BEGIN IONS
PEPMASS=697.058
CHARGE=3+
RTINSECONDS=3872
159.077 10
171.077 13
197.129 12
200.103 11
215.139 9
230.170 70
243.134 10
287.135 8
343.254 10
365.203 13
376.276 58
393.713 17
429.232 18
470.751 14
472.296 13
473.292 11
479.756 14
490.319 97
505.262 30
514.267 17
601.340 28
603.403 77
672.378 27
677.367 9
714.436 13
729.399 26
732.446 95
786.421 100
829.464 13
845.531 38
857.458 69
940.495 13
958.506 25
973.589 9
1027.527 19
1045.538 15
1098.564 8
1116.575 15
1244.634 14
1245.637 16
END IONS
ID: [TMT6plex]-LEEAGGATSAQIELNK[TMT6plex]
Chance of being right: 99%
Mods: a TMT 6/10/11-plex tag on the N-terminus and a TMT 6/10/11-plex tag on K16 | Theoretical neutral mass: 2088.1468 Da | Matched intensity: 86% | Bonds covered: 15 of 15 | Residues whose order the peaks leave open: none
Peak assignments: int(SA) = 159.077 | int(AQ) = 200.103 | int(IE-CO) = 215.139 | intact tag = 230.170 | int(IE) = 243.134 | int(SAQ) = 287.135 | b1 = 343.254 | y1 = 376.276 | b2 = 472.296 | y2-NH3 = 473.292 | y2 = 490.319 | b3 = 601.340 | y3 = 603.403 | b4 = 672.378 | y4-H2O = 714.436 | b5 = 729.399 | y4 = 732.446 | b6 = 786.421 | a7 = 829.464 | y5 = 845.531 | b7 = 857.458 | b8-H2O = 940.495 | b8 = 958.506 | y6 = 973.589 | b9-H2O = 1027.527 | b9 = 1045.538 | b10-H2O = 1098.564 | b10 = 1116.575 | b11 = 1244.634 | b11 13C = 1245.637

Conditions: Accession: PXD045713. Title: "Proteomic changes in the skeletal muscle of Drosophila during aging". The sample material stems from Drosophila melanogaster. The sample: run type: fraction series; strain: w1118; material: thorax (skeletal muscle), male; mixed conditions: age 1 week and 8 weeks; fraction: 11. enzyme=trypsin. Data were collected with HCD fragmentation on Orbitrap Fusion.